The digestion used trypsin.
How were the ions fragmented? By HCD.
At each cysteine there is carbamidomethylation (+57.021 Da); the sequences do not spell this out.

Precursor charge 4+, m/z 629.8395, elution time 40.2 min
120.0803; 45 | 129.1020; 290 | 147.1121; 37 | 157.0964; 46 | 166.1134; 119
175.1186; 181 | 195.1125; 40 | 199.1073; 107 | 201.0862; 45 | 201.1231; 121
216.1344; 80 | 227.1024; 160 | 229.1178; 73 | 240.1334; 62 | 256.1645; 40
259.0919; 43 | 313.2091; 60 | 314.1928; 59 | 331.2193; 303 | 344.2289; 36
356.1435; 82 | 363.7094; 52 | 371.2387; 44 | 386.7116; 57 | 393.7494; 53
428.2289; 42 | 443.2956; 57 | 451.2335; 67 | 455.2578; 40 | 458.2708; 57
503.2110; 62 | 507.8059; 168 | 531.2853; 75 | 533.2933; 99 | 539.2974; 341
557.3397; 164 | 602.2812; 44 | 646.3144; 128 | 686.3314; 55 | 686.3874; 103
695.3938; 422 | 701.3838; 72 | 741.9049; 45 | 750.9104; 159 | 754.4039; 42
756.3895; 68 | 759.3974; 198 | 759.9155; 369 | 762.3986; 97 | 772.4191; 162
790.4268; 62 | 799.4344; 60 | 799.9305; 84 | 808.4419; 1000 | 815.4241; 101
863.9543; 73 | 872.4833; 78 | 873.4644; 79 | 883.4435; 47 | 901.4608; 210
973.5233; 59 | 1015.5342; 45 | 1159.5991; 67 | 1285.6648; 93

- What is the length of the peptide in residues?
  21 residues long.

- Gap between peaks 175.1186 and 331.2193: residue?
  Gap of 156.1007 observed, consistent with residue mass 156.1011 for arginine (R).

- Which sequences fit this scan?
  SKKVEEAEPEEFVVEKVLDRR
Est. probability: 0.99

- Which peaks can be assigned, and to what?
  y13++ = 808.4419; y11++ = 695.3938; y12++ = 759.9155; y13+++ = 539.2974; y2 = 331.2193; b8 = 901.4608; y1 = 175.1186; y8++ = 507.8059; y9++ = 557.3397; b7 = 772.4191; internal EP = 227.1024; y12-H2O++ = 750.9104; internal VE-CO = 201.1231; y2++ = 166.1134; b2-NH3 = 199.1073; y11-H2O++ = 686.3874; y13-NH3++ = 799.9305; internal EPE = 356.1435; b2 = 216.1344; a8 = 873.4644; internal VE = 229.1178; y14-H2O++ = 863.9543; b6 = 701.3838; b8++ = 451.2335; internal PEEF = 503.2110; y2-H2O = 313.2091; y13-H2O++ = 799.4344; y2-NH3 = 314.1928; b7++ = 386.7116; b4 = 443.2956; y7++ = 458.2708; y6++ = 393.7494; b8-H2O = 883.4435; immonium F = 120.0803; internal EA = 201.0862; internal PEEFV = 602.2812; internal EE = 259.0919; b7-H2O = 754.4039; b3 = 344.2289

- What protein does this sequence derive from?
  Chromobox protein homolog 3 (CBX3, Q13185), residues 19 to 39.